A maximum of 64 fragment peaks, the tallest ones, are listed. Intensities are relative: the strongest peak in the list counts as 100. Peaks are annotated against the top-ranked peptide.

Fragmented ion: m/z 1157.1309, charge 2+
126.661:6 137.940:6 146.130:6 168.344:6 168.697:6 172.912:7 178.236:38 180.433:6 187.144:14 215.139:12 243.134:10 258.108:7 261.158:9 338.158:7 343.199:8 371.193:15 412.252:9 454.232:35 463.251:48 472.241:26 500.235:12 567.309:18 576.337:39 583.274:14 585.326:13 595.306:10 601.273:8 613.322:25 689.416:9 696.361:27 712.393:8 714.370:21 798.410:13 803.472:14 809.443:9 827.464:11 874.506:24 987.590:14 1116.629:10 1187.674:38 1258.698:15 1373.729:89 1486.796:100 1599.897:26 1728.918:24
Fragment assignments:
1486.796: y14
1373.729: y13
463.251: y4
576.337: y5
1187.674: y11
454.232: b5-H2O
696.361: b7-H2O
472.241: b5
1599.897: y15
874.506: y8
1728.918: y16
714.370: b7
567.309: b6-H2O
371.193: internal IEGA
1258.698: y12
987.590: y9
803.472: y7
187.144: a2
585.326: b6
215.139: b2
827.464: b8
1116.629: y10
243.134: internal IE
689.416: y6
809.443: b8-H2O
261.158: y2
258.108: internal EGA
Best candidate: TIEGALEILDAAELANIITTNK [99%]
PTMs: none
Calculated monoisotopic mass: 2312.2475 Da
Precursor error: -0.1 ppm
Bonds covered: 16 of 21
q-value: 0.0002
Protein match: Transmembrane protein 214 (LOC113502830, A0A7E5WJ62)
Protein positions: 89-110
Protein's organism: Trichoplusia ni
Precursor neutral mass: 2312.247 Da

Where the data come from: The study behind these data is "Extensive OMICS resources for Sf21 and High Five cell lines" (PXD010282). Species in the dataset: Spodoptera frugiperda and Trichoplusia ni. Peptides were produced with trypsin as the protease. Multiply charged fragments may be listed at their singly charged m/z, since the data were charge-deconvoluted.